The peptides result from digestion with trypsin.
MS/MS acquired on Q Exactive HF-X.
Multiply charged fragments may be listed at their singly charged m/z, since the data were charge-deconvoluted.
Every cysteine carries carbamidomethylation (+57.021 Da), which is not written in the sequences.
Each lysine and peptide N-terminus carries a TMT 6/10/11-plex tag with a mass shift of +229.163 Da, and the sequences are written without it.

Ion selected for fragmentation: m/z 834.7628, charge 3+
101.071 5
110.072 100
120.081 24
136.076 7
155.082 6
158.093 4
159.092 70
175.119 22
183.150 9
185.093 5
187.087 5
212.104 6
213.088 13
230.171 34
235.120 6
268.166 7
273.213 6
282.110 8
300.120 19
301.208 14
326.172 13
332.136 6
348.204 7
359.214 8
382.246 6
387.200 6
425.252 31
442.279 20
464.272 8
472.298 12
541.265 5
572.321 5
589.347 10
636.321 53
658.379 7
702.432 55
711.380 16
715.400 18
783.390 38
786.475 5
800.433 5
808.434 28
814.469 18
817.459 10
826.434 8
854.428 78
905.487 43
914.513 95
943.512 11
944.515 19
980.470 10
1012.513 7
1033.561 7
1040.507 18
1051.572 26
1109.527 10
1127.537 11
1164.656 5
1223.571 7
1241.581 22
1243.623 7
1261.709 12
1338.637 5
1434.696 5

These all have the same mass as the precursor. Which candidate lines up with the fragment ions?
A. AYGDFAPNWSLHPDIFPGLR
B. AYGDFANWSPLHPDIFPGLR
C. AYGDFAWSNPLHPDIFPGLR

C, i.e. AYGDFAWSNPLHPDIFPGLR. In terms of matched b and y ions, the counts are 14 for A, 16 for B and 18 for C.

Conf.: 99%
What each peak is: 110.072 -> Imm-H, 914.513 -> y8, 854.428 -> b6, 159.092 -> Imm-W, 702.432 -> y6, 636.321 -> b4, 783.390 -> b5, 230.171 -> cleaved tag, 425.252 -> y4-NH3, 1051.572 -> y9, 120.081 -> Imm-F, 1241.581 -> b9, 175.119 -> y1, 442.279 -> y4, 1040.507 -> b7, 301.208 -> b1, 213.088 -> PD internal, 326.172 -> PDI internal, 1261.709 -> y11, 1127.537 -> b8, 817.459 -> y7, 1109.527 -> b8-H2O, 589.347 -> y5, 826.434 -> a6, 464.272 -> b2, 1033.561 -> y9-H2O, 1012.513 -> a7, 1223.571 -> b9-H2O, 136.076 -> Imm-Y, 348.204 -> PLH internal, 268.166 -> PGL internal, 212.104 -> NP internal, 273.213 -> a1, 235.120 -> HP internal, 155.082 -> PG internal, 800.433 -> y7-NH3, 1164.656 -> y10, 1338.637 -> b10, 185.093 -> PD-CO internal, 572.321 -> y5-NH3, 1434.696 -> b11-NH3, 158.093 -> y1-NH3